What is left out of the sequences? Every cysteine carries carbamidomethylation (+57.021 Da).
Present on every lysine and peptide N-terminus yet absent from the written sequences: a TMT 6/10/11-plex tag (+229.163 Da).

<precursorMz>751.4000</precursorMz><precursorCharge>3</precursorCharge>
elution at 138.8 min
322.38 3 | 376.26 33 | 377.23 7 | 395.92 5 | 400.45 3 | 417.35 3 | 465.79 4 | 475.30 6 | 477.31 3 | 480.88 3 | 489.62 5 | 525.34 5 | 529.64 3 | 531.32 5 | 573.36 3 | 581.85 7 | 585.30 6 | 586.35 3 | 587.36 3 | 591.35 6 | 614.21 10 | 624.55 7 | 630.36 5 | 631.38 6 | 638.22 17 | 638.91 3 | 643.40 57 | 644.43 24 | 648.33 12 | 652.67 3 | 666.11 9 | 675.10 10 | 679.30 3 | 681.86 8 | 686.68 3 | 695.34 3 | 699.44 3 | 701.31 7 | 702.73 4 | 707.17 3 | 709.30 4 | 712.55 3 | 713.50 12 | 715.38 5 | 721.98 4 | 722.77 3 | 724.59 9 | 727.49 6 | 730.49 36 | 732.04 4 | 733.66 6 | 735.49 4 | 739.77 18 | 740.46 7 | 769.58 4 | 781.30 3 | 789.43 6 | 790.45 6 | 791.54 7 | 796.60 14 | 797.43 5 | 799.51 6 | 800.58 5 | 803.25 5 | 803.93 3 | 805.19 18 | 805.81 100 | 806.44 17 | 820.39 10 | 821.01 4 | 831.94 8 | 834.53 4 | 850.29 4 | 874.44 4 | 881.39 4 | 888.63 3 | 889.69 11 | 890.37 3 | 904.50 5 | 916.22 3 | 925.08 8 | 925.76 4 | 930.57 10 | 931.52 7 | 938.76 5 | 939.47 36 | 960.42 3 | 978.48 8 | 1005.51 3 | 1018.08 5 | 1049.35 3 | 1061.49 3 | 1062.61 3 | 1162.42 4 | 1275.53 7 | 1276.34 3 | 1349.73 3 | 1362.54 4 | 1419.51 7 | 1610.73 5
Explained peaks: y1 376.26 | y1 13C 377.23 | y2 475.30 | b4 585.30 | y4 643.40 | y4 13C 644.43 | b11-H2O²⁺ 666.11 | b11²⁺ 675.10 | y11²⁺ 727.49 | y5 790.45 | b13-H2O²⁺ 796.60 | b6 799.51 | b13²⁺ 805.81 | y13²⁺ 834.53 | b15²⁺ 889.69 | y6 904.50 | b7 930.57 | b7 13C 931.52 | y7 1005.51 | b8 1061.49
What it could be: {"GQAVTLMMDATNM[Oxidation]PAVK": "very strong"}
Modifications: oxidation on M13 | Molecular formula: C90[13C]8H168N22[15N]2O29S3 | Precursor error: +0.1 ppm | Matched intensity: 40% | Cleavages seen: 10 of 16 | Measured neutral mass: 2251.178 Da | Order not shown by the fragments: G1-V4, T5-L6, D9-A10, P14-A15

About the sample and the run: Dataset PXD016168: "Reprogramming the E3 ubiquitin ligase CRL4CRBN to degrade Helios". The material is from Homo sapiens. Conditions of this sample: run type: fraction series; strain: Jurkat; material: cells; health: T-cell acute lymphoblastic leukemia cell line; time: 4 hours; tmt channels: vehicle (DMSO) x3, ALV1 1 µM, ALV2 1 µM; fraction: 2. The protease here was trypsin. Fragmentation by CID; spectra measured on Orbitrap Fusion Lumos. The fragment scans are low resolution (about ±0.5 m/z).